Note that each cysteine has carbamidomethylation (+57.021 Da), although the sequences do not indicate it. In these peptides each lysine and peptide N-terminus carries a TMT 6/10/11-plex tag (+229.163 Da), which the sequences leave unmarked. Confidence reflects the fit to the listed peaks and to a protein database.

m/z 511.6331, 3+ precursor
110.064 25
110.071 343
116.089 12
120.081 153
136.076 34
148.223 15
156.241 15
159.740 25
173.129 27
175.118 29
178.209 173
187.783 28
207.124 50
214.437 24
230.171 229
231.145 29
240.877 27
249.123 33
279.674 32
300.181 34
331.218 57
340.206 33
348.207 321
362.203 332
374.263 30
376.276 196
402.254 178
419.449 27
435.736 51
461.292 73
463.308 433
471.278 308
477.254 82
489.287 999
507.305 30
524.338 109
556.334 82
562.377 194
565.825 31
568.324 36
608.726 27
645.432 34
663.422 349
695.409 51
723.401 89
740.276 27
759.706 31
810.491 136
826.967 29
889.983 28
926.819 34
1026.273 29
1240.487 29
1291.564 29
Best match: TASPHFTVSK (very strong, 99%)
Matched intensity: 74%
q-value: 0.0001
Protein match: Titin (Ttn, A2ASS6)
Protein positions: 812-821
Observed mass: 1531.877 Da
Peak identities:
376.276 y1
463.308 y2
562.377 y3
663.422 y4
810.491 y5
331.218 b1
402.254 b2
489.287 b3
723.401 b5
362.203 b5++
435.736 b6++
471.278 b3-H2O
568.324 b4-H2O
477.254 b7-H2O++
374.263 a2
461.292 a3
695.409 a5
249.123 int(FT)
110.071 imm. H
120.081 imm. F
230.171 cleaved tag

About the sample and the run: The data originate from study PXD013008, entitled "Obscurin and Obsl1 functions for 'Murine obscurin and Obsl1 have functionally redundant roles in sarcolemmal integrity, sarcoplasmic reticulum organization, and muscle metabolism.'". The sample under study is from Mus musculus. Sample details: run type: fraction series; material: tibialis anterior muscle. The protein sample was treated with trypsin for digestion. Acquired on LTQ Orbitrap Elite with HCD.